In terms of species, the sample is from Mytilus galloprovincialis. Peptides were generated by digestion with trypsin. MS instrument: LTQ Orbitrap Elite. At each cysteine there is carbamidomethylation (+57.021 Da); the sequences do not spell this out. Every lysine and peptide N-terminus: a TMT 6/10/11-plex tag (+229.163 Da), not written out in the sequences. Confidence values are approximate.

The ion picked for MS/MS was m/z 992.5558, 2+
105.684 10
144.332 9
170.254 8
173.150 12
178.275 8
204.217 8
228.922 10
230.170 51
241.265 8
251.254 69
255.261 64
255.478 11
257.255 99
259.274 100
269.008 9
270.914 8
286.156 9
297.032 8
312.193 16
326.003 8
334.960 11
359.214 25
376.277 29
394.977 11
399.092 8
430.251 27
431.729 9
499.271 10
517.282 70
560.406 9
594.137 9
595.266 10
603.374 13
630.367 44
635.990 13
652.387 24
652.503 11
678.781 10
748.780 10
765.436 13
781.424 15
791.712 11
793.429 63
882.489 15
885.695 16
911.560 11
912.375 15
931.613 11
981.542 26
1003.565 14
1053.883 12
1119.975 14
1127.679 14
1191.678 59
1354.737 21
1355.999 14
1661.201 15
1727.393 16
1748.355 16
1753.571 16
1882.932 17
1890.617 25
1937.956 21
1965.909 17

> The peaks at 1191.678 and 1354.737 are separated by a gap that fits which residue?
Measured gap 163.059 versus residue mass 163.063: a match to tyrosine (Y).

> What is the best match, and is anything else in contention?
1. EASIYPITVEFEK (confidence 99%)

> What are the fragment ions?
[(230.170, "whole tag"), (312.193, "PIT internal"), (359.214, "b1"), (376.277, "y1"), (430.251, "b2"), (499.271, "b3-H2O"), (517.282, "b3"), (630.367, "b4"), (652.387, "y3"), (765.436, "a5"), (781.424, "y4"), (793.429, "b5"), (981.542, "y6"), (1003.565, "b7"), (1191.678, "y8"), (1354.737, "y9")]

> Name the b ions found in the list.
b1, b2, b3, b4, b5 and b7.

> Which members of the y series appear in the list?
y1, y3, y4, y6, y8 and y9.

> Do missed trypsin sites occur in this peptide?
No, none.